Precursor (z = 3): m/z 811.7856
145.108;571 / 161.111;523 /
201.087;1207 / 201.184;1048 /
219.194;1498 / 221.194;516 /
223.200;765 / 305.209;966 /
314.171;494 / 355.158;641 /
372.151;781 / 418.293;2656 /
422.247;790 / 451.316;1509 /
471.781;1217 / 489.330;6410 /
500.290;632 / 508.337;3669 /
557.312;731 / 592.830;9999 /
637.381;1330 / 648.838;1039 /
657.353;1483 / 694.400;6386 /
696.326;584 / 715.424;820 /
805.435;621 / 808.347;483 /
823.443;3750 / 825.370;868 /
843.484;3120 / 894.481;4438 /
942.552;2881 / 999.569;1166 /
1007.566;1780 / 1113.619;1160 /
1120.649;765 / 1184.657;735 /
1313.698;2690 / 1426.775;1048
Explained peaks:
451.316,y1
508.337,y2
637.381,y3
694.400,y4
823.443,y5
894.481,y6
1007.566,y7
1120.649,y8
418.293,b1
489.330,b2
715.424,b4
843.484,b5
942.552,b6
999.569,b7
1113.619,b8
1184.657,b9
1313.698,b10
1426.775,b11
805.435,y5-H2O
201.087,int. AE
314.171,int. AEL
355.158,int. PEQ
372.151,int. GNAE
305.209,whole tag
What it could be:
#1 [iTRAQ8plex]-LAPEQVGNAELLAEGEGK[iTRAQ8plex] [firm]
Modified residues: an iTRAQ 8-plex tag on the N-terminus and an iTRAQ 8-plex tag on K18
Theoretical neutral mass: 2432.3372 Da
Error: -0.9 ppm
Share of listed intensity explained: 69%
Bonds covered: 16 of 17
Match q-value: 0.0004
Neutral mass: 2432.335 Da
Order not fixed by the main ion series: P3-E4

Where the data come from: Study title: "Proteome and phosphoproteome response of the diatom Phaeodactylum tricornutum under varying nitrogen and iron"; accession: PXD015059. Derived from Phaeodactylum tricornutum. Trypsin digestion, iTRAQ 8-plex labelling, fractionation, IMAC phosphopeptide enrichment for phospho runs, LC-MS/MS on LTQ Orbitrap Velos or Velos Pro. Recorded for this sample: material: cells. Digest: trypsin. Run on LTQ Orbitrap Velos.